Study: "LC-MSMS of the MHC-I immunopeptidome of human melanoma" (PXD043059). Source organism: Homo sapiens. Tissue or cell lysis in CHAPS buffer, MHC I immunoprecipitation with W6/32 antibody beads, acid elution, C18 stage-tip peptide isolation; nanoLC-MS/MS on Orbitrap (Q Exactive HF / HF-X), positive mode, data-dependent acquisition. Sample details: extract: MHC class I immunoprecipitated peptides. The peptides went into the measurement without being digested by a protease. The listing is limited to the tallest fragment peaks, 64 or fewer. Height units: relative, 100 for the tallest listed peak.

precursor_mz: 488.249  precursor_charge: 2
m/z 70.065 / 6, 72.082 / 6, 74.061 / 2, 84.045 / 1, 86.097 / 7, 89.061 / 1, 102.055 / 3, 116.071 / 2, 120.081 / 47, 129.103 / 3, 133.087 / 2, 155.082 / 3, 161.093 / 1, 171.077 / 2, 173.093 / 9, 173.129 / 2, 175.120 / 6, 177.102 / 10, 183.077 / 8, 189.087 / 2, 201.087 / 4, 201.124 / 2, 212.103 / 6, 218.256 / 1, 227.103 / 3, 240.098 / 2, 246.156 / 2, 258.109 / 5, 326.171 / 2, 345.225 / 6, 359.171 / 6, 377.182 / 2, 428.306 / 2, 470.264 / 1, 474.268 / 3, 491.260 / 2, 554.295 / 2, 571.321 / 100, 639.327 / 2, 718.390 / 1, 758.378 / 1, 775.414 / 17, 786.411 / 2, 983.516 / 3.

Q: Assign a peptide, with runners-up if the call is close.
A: {"EAGFPEVAR": 0.99}

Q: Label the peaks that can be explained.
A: 571.321: y5 | 120.081: imm. F | 775.414: y7 | 173.093: a2 | 183.077: b2-H2O | 70.065: imm. P | 175.120: y1 | 72.082: imm. V | 345.225: y3 | 258.109: b3 | 201.087: b2 | 474.268: y4 | 227.103: internal PE | 102.055: a1 | 554.295: y5-NH3 | 326.171: internal PEV | 246.156: y2 | 240.098: b3-H2O | 718.390: y6 | 84.045: imm. E-H2O | 758.378: y7-NH3

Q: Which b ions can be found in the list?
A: b2 and b3.

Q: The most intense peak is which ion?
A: m/z 571.321 corresponds to y5, i.e. the last 5 residues (PEVAR), charge 1+.